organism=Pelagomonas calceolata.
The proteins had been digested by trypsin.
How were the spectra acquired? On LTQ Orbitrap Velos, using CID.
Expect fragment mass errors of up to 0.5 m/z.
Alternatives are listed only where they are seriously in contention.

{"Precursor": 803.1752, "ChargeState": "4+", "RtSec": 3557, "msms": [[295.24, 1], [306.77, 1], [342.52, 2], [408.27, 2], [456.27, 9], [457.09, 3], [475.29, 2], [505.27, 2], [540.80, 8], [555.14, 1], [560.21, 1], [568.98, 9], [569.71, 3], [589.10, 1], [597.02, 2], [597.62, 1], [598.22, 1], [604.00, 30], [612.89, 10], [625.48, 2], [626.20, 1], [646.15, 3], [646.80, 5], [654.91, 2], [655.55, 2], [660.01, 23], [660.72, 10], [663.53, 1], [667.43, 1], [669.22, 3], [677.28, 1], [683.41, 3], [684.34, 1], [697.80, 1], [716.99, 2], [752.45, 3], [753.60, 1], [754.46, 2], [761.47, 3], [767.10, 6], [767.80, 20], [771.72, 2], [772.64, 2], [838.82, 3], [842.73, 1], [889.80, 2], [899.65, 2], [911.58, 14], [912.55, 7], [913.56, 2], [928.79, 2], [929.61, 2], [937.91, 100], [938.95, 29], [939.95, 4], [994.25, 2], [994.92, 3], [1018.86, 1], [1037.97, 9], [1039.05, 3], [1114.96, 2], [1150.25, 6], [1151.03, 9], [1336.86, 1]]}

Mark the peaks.
505.27: y2 +EK(tmt), 752.45: y11++, 838.82: y13++ +TA, 937.91: y15++ +PT, 625.48: y15+++, 994.25: y16++ +I, 1037.97: y17++ +S, 1150.25: y19++ +PQ, 683.41: b4, 911.58: b6 +LD, 456.27: b6++, 568.98: b8++ +PQ, 767.80: b12++, 889.80: b15++ +TAA, 660.01: b10-H2O++, 684.34: b4 isotope, 912.55: b6 isotope

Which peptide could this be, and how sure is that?
  (tmt)-NMHALDPQSIPTTAAVEC(cam)ANRVVEK(tmt) [secure, 99%]

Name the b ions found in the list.
b4, b6, b8, b12 and b15.